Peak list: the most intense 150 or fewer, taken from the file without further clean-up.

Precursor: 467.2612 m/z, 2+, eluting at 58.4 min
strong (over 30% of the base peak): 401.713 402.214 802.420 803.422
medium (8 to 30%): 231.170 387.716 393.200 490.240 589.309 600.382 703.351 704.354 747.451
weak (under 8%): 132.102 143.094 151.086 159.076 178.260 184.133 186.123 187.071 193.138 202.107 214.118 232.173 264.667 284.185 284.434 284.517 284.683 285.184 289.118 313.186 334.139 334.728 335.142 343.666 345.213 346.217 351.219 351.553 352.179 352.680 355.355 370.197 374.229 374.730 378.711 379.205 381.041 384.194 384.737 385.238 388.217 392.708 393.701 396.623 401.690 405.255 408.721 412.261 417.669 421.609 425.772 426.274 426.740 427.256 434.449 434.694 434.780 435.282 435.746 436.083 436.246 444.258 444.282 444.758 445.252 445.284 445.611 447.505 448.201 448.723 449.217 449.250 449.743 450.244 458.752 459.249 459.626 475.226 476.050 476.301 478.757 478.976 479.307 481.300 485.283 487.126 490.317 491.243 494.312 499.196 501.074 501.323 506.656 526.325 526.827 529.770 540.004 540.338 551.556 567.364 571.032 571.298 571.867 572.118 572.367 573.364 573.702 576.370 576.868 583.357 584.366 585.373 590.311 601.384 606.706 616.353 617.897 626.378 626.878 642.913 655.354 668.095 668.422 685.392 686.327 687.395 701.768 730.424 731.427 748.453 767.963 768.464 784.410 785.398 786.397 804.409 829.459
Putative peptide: DAFRVNVI
Reliability: 0.99
Alternative assignments: n/a
Mods: none
Precursor error: -0.1 ppm
Matched intensity: 78%
Cleavages seen: 6 of 7
From protein: AP-2 complex subunit mu (AP2M1, Q96CW1)
Residues: 30-37
Peaks accounted for:
mz,ion
132.102,y1
231.170,y2
345.213,y3
444.282,y4
600.382,y5
747.451,y6
374.229,y6++
187.071,b2
334.139,b3
490.240,b4
589.309,b5
703.351,b6
352.179,b6++
802.420,b7
401.713,b7++
426.274,y4-H2O
427.256,y4-NH3
583.357,y5-NH3
730.424,y6-NH3
571.298,b5-H2O
686.327,b6-NH3
343.666,b6-NH3++
784.410,b7-H2O
785.398,b7-NH3
392.708,b7-H2O++
393.200,b7-NH3++
159.076,a2
458.752,precursor-NH3++
186.123,int. VN-CO
214.118,int. VN
313.186,int. VNV
232.173,y2 M+1
335.142,b3 M+1
346.217,y3 M+1
352.680,b6++ M+1
374.730,y6++ M+1
393.701,b7-NH3++ M+1
402.214,b7++ M+1
445.284,y4 M+1
459.249,precursor-NH3++ M+1
491.243,b4 M+1
590.311,b5 M+1
601.384,y5 M+1
704.354,b6 M+1
731.427,y6-NH3 M+1
748.453,y6 M+1
786.397,b7-NH3 M+1
803.422,b7 M+1

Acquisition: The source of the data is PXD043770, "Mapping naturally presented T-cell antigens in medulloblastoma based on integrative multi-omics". Species: Homo sapiens. Sample details: material: brain tumor tissue; clinical group: medulloblastoma; extract: HLA class I immunoprecipitation (W6/32). No protease step here; the peptides were measured undigested. Precursors were fragmented using CID; instrument: Orbitrap Fusion Lumos.